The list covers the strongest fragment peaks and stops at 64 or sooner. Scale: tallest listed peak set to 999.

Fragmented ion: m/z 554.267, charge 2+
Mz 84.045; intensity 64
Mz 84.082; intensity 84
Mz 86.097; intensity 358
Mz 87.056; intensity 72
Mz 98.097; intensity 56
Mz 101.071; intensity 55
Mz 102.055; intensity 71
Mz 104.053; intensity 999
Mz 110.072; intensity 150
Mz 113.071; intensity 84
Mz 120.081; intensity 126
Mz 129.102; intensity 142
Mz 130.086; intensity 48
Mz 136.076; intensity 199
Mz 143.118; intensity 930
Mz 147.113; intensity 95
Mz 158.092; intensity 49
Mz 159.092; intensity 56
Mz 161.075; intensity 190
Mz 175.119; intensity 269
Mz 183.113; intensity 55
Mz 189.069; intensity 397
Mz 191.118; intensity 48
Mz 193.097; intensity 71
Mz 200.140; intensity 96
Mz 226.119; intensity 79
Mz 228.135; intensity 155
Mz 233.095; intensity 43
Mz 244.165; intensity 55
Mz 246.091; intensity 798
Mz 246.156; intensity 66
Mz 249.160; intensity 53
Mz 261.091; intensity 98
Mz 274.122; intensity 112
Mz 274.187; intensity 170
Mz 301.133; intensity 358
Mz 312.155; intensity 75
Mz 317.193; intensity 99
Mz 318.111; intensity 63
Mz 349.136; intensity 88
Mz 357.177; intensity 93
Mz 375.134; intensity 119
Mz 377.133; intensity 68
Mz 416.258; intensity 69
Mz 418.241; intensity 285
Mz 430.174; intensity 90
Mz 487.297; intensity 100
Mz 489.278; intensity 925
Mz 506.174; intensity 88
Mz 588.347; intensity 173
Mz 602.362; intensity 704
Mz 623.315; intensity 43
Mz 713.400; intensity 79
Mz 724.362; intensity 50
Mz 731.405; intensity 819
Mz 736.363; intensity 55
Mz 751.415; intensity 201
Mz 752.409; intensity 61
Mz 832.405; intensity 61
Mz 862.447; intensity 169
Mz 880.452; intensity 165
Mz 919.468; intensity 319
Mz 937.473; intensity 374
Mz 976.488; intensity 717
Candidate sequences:
* MGGMEIATAAR [very high]
Calculated mass: 1106.5212 Da; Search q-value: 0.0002; Precursor neutral mass: 1106.519 Da; Order not shown by the fragments: none
Ion assignments:
mz,ion
84.045,immonium E-H2O
86.097,immonium L/I
102.055,immonium E
104.053,immonium M
158.092,y1-NH3
161.075,a2
175.119,y1
189.069,b2
233.095,internal ME-CO
246.091,b3
246.156,y2
261.091,internal ME
317.193,y3
318.111,internal GME
349.136,a4
375.134,internal GGME
377.133,b4
418.241,y4
489.278,y5
506.174,b5
602.362,y6
713.400,y7-H2O
731.405,y7
862.447,y8
919.468,y9
976.488,y10

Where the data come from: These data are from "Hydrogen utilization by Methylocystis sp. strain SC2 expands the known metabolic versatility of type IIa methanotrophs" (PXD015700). Species of origin: Methylocystis hydrogenophila. For digestion, trypsin was used. Data were collected on Q Exactive.